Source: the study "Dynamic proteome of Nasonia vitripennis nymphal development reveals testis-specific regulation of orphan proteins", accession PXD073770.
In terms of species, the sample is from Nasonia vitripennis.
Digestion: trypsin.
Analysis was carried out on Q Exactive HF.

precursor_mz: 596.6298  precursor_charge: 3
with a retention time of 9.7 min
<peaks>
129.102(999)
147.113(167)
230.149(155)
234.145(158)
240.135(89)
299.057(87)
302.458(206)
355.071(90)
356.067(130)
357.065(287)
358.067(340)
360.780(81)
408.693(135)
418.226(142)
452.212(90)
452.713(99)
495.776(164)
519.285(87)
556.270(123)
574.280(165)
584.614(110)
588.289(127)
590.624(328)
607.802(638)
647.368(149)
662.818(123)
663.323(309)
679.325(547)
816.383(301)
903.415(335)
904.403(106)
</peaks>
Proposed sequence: ESTKQPTISHSSSPSSK (90%)
Calculated mass: 1786.8697 Da; Share of listed intensity explained: 70%; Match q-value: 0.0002; Measured neutral mass: 1786.868 Da; Stretches of unproven order: E1-Q5, P6-I8, P14-S15
Assignments: 129.10 = y1-H2O | 147.11 = y1 | 230.15 = internal TK | 234.15 = y2 | 408.69 = y8²⁺ | 418.23 = y4 | 452.21 = y9²⁺ | 452.71 = y9²⁺+i | 556.27 = b5-H2O | 574.28 = b5 | 590.62 = p-H2O³⁺ | 607.80 = y12²⁺ | 662.82 = y13-H2O²⁺ | 663.32 = y13-NH3²⁺ | 679.33 = y7 | 816.38 = y8 | 903.42 = y9